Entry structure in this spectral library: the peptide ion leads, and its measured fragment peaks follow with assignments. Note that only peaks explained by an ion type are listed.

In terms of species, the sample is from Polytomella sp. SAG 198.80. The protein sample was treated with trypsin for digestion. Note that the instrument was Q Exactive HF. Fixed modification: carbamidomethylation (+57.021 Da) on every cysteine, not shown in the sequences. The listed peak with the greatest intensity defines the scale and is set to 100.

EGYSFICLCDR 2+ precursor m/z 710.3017
120.081[3] Imm-F, 136.075[12] Imm-Y,
175.118[6] y1, 187.071[2] b2,
207.112[1] internal-SF-28, 223.107[1] internal-YS-28,
235.106[1] internal-SF, 251.102[1] internal-YS,
274.121[2] internal-IC, 332.122[2] b3-18,
350.134[1] b3, 419.153[8] b4-18,
433.147[5] y3-17, 450.174[9] y3,
563.259[19] y4, 566.223[2] b5-18,
706.263[12] y5-17, 723.287[90] y5,
836.371[99] y6, 983.439[71] y7,
1052.454[9] y8-18, 1070.468[100] y8,
1233.538[9] y9
Estimated probability: 0.99

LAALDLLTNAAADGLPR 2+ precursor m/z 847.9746
157.133[1] a2, 175.118[2] y1,
185.128[5] b2, 201.123[2] internal-LD-28,
211.144[3] internal-LP, 229.117[1] internal-LD,
256.165[5] b3, 272.170[4] y2,
300.155[4] internal-ALD, 413.235[4] internal-ALDL,
442.275[18] y4, 484.279[6] b5,
699.373[9] y7, 884.450[37] y9,
985.499[100] y10, 1098.581[31] y11,
1326.702[27] y13
Estimated probability: 0.99

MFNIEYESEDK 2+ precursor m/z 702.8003
102.055[2] Imm-E, 104.053[4] Imm-M,
120.081[10] Imm-F, 129.102[16] y1-18,
130.086[3] y1-17, 136.075[9] Imm-Y,
147.112[8] y1, 251.121[32] a2,
262.133[15] y2, 279.115[14] b2,
357.175[15] internal-NIE, 373.171[7] y3-18,
393.155[29] b3, 460.205[6] y4-18,
478.212[27] y4, 770.314[52] y6,
881.337[36] y7-18, 899.350[100] y7,
1012.432[42] y8
Estimated probability: 0.99

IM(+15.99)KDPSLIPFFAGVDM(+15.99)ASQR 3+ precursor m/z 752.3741
120.081[6] Imm-F, 175.118[3] y1,
228.134[2] internal-AGV, 261.126[2] b2,
280.166[2] internal-PSL-18, 298.176[6] internal-PSL,
390.211[2] y3, 392.196[12] internal-PFF,
401.214[3] b7^2, 411.262[4] internal-PSLI,
413.202[2] internal-DPSL, 461.247[6] y4,
463.234[3] internal-PFFA, 504.249[11] b4,
544.282[19] y5-64, 601.307[2] b5,
608.281[11] y5, 671.316[8] y12^2,
688.333[11] b6, 723.310[33] y6,
758.379[6] y7-64, 801.410[32] b7,
815.397[63] y8-64, 822.377[13] y7,
850.498[16] b8-64, 862.369[5] y8-17,
879.396[59] y8, 914.498[40] b8,
950.435[65] y9, 1033.505[72] y10-64,
1097.507[64] y10, 1180.572[28] y11-64,
1244.581[27] y11, 1277.626[100] y12-64,
1341.627[42] y12
Estimated probability: 0.99